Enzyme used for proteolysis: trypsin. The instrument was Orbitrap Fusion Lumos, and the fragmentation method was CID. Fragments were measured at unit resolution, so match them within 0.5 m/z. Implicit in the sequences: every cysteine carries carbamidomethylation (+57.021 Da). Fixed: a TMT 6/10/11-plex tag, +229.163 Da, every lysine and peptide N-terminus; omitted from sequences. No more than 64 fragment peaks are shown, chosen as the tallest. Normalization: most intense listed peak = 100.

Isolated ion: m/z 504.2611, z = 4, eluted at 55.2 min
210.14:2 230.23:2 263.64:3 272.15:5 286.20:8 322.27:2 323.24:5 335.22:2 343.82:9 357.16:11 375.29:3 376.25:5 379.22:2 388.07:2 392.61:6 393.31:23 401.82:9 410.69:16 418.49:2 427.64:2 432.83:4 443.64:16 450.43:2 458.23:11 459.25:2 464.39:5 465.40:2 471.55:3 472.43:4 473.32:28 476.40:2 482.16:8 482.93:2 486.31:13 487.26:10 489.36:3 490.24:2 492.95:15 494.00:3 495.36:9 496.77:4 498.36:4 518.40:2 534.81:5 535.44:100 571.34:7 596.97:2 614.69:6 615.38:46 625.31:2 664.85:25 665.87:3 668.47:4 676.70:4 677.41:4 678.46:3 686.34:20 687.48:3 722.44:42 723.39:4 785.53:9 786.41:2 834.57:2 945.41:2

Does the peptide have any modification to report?
No.

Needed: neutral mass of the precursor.
Mass (neutral) 2013.015 Da, computed as (m/z − 1.00728) × 4.

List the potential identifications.
NNIDVCPECGHLK
Certainty: very strong, 99%

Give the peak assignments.
b(4)++ (343.82), y(7)+++ (357.16), y(1)+ (376.25), b(5)++ (393.31), y(8)+++ (410.69), y(9)+++ (443.64), b(2)+ (458.23), b(2)+ isotope (459.25), b(6)++ (473.32), y(10)+++ (482.16), y(2)+ (489.36), y(7)++ (535.44), b(3)+ (571.34), y(8)++ (615.38), y(9)++ (664.85), b(4)+ (686.34), b(4)+ isotope (687.48), y(10)++ (722.44), b(5)+ (785.53), b(5)+ isotope (786.41), b(6)+ (945.41)

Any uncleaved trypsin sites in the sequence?
There are none.